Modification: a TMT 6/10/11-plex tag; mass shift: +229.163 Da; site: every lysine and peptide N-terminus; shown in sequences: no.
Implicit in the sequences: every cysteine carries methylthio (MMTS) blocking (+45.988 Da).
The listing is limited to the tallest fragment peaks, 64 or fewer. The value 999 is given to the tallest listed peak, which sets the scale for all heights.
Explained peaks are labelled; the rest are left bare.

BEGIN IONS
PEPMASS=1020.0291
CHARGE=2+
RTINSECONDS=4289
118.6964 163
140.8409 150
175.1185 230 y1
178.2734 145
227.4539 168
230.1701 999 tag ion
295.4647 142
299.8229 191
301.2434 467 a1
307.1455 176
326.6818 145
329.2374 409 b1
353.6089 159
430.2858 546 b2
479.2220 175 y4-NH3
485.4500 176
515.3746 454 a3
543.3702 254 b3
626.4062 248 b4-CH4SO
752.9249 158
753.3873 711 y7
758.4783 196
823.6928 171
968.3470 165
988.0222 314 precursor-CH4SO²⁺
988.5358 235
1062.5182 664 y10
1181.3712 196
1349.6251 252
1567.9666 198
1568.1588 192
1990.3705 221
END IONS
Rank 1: VTIM[+15.9949]WTPPDSAVTGYR
Probability: 0.90
Precursor mass error: +2.0 ppm | Bonds covered: 6 of 15 | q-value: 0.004 | From protein: Fibronectin (FN1, Q28749) | Location: 873-888 | Species: Oryctolagus cuniculus | Order taken from the database: M4-T6, P7-D9, S10-Y15

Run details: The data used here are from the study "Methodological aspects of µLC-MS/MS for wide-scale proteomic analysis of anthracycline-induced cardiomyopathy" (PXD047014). organism=Oryctolagus cuniculus. Sample conditions: strain: New Zealand White; material: left ventricular myocardium; tmt channels: daunorubicin-treated and saline control, 3 animals each. Digestion was done with trypsin. The fragmentation method was HCD, and the measurements were made on Q Exactive.